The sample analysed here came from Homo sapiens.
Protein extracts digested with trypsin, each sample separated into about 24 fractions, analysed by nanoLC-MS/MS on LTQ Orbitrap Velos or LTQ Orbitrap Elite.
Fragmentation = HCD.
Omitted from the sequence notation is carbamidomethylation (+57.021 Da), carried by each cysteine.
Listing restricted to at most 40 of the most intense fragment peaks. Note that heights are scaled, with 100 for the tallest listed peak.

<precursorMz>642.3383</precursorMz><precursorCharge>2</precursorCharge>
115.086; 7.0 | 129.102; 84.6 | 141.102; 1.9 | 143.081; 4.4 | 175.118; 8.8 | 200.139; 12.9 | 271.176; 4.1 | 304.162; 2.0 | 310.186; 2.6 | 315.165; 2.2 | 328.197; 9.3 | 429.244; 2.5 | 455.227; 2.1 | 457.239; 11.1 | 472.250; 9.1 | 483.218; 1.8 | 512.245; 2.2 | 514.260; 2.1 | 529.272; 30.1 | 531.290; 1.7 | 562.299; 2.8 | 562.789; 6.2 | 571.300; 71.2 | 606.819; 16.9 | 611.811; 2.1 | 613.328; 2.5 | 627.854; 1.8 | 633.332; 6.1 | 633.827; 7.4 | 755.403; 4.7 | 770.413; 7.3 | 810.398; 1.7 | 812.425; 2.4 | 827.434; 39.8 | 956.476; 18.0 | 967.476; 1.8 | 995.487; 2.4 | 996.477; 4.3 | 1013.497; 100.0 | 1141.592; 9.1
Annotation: [(115.086, "a2"), (143.081, "b2"), (175.118, "y1"), (200.139, "internal-AK"), (271.176, "b3"), (304.162, "y2"), (310.186, "b4-H2O"), (315.165, "internal-KGE"), (328.197, "b4"), (429.244, "a5"), (455.227, "y4-NH3"), (457.239, "b5"), (472.250, "y4"), (512.245, "y5-NH3"), (514.260, "b6"), (529.272, "y5"), (562.299, "y11-H2O++"), (562.789, "y11-NH3++"), (571.300, "y11++"), (606.819, "y12++"), (633.332, "precursor-H2O++"), (633.827, "precursor-NH3++"), (755.403, "b8"), (770.413, "y7"), (812.425, "b9"), (827.434, "y8"), (956.476, "y9"), (995.487, "y10-H2O"), (996.477, "y10-NH3"), (1013.497, "y10"), (1141.592, "y11")]
Candidate: AAKGEGQLGPAER
Posterior probability: 99%
Elemental formula: C53H90N18O19
Theoretical neutral mass: 1282.6630 Da
Share of listed intensity explained: 80%
Bonds covered: 10 of 12
From protein: Elongation factor 2 (EEF2, P13639)
Protein positions: 237-249
Protein's organism: Homo sapiens
Measured neutral mass: 1282.662 Da